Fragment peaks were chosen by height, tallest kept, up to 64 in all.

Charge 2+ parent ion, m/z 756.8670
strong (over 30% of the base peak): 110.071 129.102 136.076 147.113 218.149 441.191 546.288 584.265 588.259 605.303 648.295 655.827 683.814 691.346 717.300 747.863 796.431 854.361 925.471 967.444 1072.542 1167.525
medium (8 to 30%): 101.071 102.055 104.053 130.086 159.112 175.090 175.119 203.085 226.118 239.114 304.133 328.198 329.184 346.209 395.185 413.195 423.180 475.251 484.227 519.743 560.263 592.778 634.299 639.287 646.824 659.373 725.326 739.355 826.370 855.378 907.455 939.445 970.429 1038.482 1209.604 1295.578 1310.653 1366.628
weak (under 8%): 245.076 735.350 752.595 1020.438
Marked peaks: 147.113 (y1+), 218.149 (y2+), 346.209 (y3+), 475.251 (y4+), 546.288 (y5+), 659.373 (y6+), 796.431 (y7+), 925.471 (y8+), 1072.542 (y9+), 1209.604 (y10+), 605.303 (y10++), 1310.653 (y11+), 655.827 (y11++), 691.346 (y12++), 203.085 (b2+), 304.133 (b3+), 441.191 (b4+), 588.259 (b5+), 717.300 (b6+), 854.361 (b7+), 967.444 (b8+), 484.227 (b8++), 1038.482 (b9+), 519.743 (b9++), 1167.525 (b10+), 584.265 (b10++), 1295.578 (b11+), 648.295 (b11++), 1366.628 (b12+), 683.814 (b12++), 129.102 (y1-H2O+), 130.086 (y1-NH3+), 328.198 (y3-H2O+), 329.184 (y3-NH3+), 907.455 (y8-H2O+), 646.824 (y11-H2O++), 423.180 (b4-H2O+), 639.287 (b11-H2O++), 175.090 (a2+), 413.195 (a4+), 560.263 (a5+), 826.370 (a7+), 939.445 (a8+), 747.863 (parent-H2O++), 239.114 (int(TH)), 101.071 (Imm-Q), 102.055 (Imm-E), 104.053 (Imm-M), 110.071 (Imm-H)
Assignment: MATHFEHLAEQAK
ID confidence: almost certain, 99%
PTMs: none
Formula: C66H101N19O20S
Monoisotopic mass: 1511.7191 Da
Precursor mass error: +0.2 ppm
Explained intensity: 89%
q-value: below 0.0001

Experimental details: Sample details: material: tempeh; extract: SDS lysate, S-Trap tryptic peptides. The proteins underwent trypsin digestion. The instrument in this experiment was Orbitrap Exploris 480; ions were fragmented by HCD.